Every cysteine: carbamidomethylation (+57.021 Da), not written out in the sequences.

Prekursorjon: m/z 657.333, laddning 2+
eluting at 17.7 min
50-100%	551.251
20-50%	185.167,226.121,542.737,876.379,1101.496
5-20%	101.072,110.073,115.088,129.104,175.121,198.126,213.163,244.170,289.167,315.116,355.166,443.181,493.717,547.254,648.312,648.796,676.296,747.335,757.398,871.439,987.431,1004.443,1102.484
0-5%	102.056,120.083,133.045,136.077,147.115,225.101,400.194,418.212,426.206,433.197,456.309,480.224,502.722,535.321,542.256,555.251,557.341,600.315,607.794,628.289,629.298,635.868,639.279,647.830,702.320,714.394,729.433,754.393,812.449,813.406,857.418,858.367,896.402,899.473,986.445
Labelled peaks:
mz,ion
101.072,imm. Q
102.056,imm. E
175.121,y1
185.167,a2
198.126,int. PQ-CO
213.163,b2
226.121,int. PQ
289.167,y2
355.166,int. PQE
400.194,y3-H2O
418.212,y3
426.206,int. PQEA
493.717,y8-H2O(2+)
502.722,y8(2+)
542.737,y9-NH3(2+)
547.254,y4
551.251,y9(2+)
555.251,int. PQEAE
607.794,y10(2+)
676.296,y5
747.335,y6
858.367,y7-H2O
876.379,y7
1004.443,y8
1101.496,y9
Peptide: VLPQEAEEENR, probability 99%
Mods: none
Explained intensity: 64%
Cleavages seen: 10 of 10
Order not fixed by the main ion series: none

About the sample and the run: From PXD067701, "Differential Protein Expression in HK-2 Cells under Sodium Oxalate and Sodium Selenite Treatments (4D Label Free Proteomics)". The sample originates from Homo sapiens. Urea lysis, FASP trypsin digestion; nanoLC (EASY nLC 1200, 30 cm C18, 150 min gradient) on Q Exactive HF-X, data-dependent acquisition, HCD top 60. Sample details: strain: HK-2; material: cells; treatment: sodium oxalate. The proteins had been digested by trypsin. Ion dissociation was performed by HCD.